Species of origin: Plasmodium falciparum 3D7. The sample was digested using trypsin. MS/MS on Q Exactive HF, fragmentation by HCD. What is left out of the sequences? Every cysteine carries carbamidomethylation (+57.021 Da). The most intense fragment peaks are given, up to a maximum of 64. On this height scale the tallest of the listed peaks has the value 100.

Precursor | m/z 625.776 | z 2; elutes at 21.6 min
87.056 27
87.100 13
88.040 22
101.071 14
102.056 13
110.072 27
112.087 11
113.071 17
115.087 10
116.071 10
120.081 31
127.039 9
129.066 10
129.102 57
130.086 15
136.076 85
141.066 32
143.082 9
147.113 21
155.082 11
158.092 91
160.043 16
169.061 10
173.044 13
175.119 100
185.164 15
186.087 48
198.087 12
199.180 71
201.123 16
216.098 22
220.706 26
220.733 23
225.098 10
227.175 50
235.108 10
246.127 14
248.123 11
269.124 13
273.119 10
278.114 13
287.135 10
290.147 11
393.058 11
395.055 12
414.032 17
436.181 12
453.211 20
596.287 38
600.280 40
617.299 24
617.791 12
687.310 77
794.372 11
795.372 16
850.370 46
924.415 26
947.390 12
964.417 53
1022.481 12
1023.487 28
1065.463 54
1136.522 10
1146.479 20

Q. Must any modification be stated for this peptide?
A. No, none.

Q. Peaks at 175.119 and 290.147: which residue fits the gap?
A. The gap amounts to 115.028; the matching residue is aspartate (D) at residue mass 115.027.

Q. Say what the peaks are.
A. {"87.056": "a1", "88.040": "D immonium", "112.087": "R-NH3 immonium", "120.081": "F immonium", "136.076": "Y immonium", "158.092": "a2", "169.061": "b2-NH3", "175.119": "y1", "186.087": "b2", "198.087": "int. TN-H2O", "216.098": "int. TN", "235.108": "int. SF", "269.124": "b3-H2O", "273.119": "y2-NH3", "278.114": "int. NY", "287.135": "b3", "290.147": "y2", "436.181": "y3-NH3", "453.211": "y3", "600.280": "y4", "687.310": "y5", "850.370": "y6", "947.390": "y7-NH3", "964.417": "y7", "1065.463": "y8"}

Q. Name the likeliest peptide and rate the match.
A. NATNYSFYDR, near certain, 99%

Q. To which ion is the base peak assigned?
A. m/z 175.119 is labelled y1, which refers to the last residue (R), charge 1+.

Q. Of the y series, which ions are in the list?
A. y1, y2, y3, y4, y5, y6, y7 and y8.